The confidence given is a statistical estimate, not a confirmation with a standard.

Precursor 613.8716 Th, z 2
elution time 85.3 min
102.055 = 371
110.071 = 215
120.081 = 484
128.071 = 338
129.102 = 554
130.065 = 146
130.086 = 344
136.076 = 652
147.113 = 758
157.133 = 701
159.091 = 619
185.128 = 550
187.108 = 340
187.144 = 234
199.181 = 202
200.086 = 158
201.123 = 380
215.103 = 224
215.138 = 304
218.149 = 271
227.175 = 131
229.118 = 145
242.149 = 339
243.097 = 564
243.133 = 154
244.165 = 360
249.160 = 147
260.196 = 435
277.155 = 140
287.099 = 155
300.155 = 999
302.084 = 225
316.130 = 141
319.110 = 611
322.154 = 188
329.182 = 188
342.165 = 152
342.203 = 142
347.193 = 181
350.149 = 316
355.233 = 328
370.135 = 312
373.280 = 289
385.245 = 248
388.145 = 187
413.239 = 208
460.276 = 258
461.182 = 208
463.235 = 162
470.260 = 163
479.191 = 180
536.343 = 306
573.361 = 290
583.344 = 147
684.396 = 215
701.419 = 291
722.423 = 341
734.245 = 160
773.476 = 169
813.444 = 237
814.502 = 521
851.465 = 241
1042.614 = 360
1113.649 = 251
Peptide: IADIIQLLEAK [0.99]
PTMs: none
Molecular formula: C56H99N13O17
Share of listed intensity explained: 44%
Bonds covered: 10 of 10
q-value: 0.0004
Protein match: LD47970p (anon-WO0172774.58, Q9VTZ7)
Organism: Drosophila melanogaster
Order not shown by the fragments: none
Fragment ions:
  300.155 b3
  147.113 y1
  157.133 a2
  129.102 y1-18
  185.128 b2
  814.502 y7
  201.123 y2-17
  102.055 immonium E
  1042.614 y9
  130.086 y1-17
  355.233 IIQ internal
  701.419 y6
  573.361 y5
  218.149 y2
  460.276 y4
  1113.649 y10
  385.245 a4
  684.396 y6-17
  413.239 b4
  329.182 y3-18
  347.193 y3
  470.260 DIIQ internal
  342.203 DII internal

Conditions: Sample source (organism): Drosophila melanogaster. The digest was prepared with trypsin. Instrument used: Q Exactive. Fragmentation used: HCD.